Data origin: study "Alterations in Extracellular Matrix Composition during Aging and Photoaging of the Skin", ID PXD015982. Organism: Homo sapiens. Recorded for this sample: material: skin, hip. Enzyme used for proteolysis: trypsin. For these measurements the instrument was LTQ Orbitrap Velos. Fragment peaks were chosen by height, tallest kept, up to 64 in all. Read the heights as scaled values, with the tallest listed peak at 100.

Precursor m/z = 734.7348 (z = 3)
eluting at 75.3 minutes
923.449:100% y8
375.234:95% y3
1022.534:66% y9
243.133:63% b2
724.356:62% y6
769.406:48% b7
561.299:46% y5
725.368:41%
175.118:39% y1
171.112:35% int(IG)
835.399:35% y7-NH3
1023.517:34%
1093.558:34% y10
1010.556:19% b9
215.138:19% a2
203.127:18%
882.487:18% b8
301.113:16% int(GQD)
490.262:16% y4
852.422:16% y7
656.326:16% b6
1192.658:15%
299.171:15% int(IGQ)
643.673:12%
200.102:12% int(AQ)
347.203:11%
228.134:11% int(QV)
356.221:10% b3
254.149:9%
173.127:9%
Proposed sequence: LEIGQDLIQVAVAQYADTVR, fairly confident
Molecular formula: C97H160N26O32; Error: +6.1 ppm; Intensity explained: 84%; Protein's organism: Homo sapiens; Residues the ladder does not order: L1-E2, G4-D6, T18-V19